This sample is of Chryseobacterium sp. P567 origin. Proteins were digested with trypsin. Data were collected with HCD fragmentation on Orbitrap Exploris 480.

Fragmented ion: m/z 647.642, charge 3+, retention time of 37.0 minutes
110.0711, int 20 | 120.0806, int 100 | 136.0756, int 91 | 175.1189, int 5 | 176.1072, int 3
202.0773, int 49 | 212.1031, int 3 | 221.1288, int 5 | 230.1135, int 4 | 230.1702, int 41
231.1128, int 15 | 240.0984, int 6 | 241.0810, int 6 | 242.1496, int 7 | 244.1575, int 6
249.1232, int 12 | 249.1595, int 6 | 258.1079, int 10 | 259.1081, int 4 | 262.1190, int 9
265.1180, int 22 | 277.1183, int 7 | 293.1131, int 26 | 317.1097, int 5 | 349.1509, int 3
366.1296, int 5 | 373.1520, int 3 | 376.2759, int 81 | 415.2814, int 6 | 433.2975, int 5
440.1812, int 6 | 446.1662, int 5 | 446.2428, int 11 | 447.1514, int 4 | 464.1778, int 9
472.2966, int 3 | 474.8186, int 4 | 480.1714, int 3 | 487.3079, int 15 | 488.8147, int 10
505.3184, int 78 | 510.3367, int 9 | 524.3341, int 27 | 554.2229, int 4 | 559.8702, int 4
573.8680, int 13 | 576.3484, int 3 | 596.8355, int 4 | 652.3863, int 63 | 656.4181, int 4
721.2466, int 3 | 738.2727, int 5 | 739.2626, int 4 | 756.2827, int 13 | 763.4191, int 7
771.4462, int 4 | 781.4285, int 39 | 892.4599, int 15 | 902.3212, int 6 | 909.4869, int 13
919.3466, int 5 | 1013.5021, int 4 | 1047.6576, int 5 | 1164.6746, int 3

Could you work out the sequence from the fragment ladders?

The precursor sits at m/z 647.642 with charge 3+, so the neutral mass is 1939.904 Da.

The y ions, taken from the C-terminus, build up from water plus a proton (19.018):
y1 376.2759: +357.2581 = K(+229.16)
y2 505.3184: +129.0425 = E
y3 652.3863: +147.0679 = F
y4 781.4285: +129.0422 = E
y5 909.4869: +128.0584 = Q
The last y ion falls 1031.42 short of MH+, which corresponds to an unassigned stretch

For the b series, read from the N-terminus and start from a proton (1.007):
b2 293.1131: +292.1058 = a mass that would fit E + Y
b3 440.1812: +147.0681 = F
b4 554.2229: +114.0417 = N
b6 756.2827: +202.0598 = a mass that would fit A + M, or D + S
b7 919.3466: +163.0639 = Y

From b 919.3466, y 909.4869 and the neutral mass: 113.09 = L/I

From these steps alone: [292.1058 Da]FN[202.0598 Da]YLQEFEK[TMT6plex]. Any L could be I.

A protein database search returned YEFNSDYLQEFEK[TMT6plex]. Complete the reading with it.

292.1058 Da is YE, whose residues add up to 292.106.
202.0598 Da is SD, whose residues add up to 202.059.
The whole peptide comes to 1939.904 Da, against 1939.904 measured.

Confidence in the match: very strong
Fragment matches:
120.0806,imm F
136.0756,imm Y
230.1135,internal QE-28
230.1702,tag ion
240.0984,internal QE-18
242.1496,internal LQ
244.1575,y2-18^2+
249.1232,internal EF-28
258.1079,internal QE
259.1081,internal EF-18
262.1190,internal FN
265.1180,a2
277.1183,internal EF
293.1131,b2
317.1097,internal NSD
349.1509,internal FNS
366.1296,internal SDY
376.2759,y1
440.1812,b3
446.2428,y5-18^2+
464.1778,internal FNSD
480.1714,internal NSDY
487.3079,y2-18
505.3184,y2
554.2229,b4
652.3863,y3
738.2727,b6-18
739.2626,b6-17
756.2827,b6
763.4191,y4-18
781.4285,y4
892.4599,y5-17
902.3212,b7-17
909.4869,y5
919.3466,b7